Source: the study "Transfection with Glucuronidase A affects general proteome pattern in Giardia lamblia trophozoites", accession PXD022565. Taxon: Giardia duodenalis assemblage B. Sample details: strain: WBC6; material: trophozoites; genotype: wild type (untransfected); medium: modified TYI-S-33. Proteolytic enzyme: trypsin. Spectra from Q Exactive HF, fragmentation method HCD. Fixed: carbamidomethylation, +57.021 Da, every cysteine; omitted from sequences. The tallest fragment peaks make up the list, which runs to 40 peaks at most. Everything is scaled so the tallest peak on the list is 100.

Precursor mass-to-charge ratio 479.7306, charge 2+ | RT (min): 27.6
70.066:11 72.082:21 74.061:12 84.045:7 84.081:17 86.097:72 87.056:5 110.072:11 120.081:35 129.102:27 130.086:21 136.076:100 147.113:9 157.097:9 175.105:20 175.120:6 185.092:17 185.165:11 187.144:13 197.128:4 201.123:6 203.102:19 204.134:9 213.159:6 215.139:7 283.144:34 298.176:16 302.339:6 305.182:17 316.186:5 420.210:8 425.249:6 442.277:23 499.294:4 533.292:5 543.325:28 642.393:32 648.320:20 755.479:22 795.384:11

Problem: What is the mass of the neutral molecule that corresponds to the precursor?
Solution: The neutral mass is 957.447 Da, from (m/z − 1.00728) × 2.

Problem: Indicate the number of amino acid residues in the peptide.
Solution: 8 residues in total.

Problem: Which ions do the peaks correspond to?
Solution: 147.113 is y1, 204.134 is y2, 305.182 is y3, 420.210 is y4, 533.292 is y5, 648.320 is y6, 795.384 is y7, 129.102 is y1-H2O, 130.086 is y1-NH3, 283.144 is a2, 74.061 is imm(T), 84.081 is imm(K-NH3), 86.097 is imm(L/I), 120.081 is imm(F), 136.076 is imm(Y)

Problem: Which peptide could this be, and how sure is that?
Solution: YFDIDTGK
Est. probability: 99%
Looks chimeric with: TTLVTPGLR (2+, m/z 479.29): 175.120 is y1, 203.102 is b2, 316.186 is b3, 442.277 is y4, 543.325 is y5, 642.393 is y6, 755.479 is y7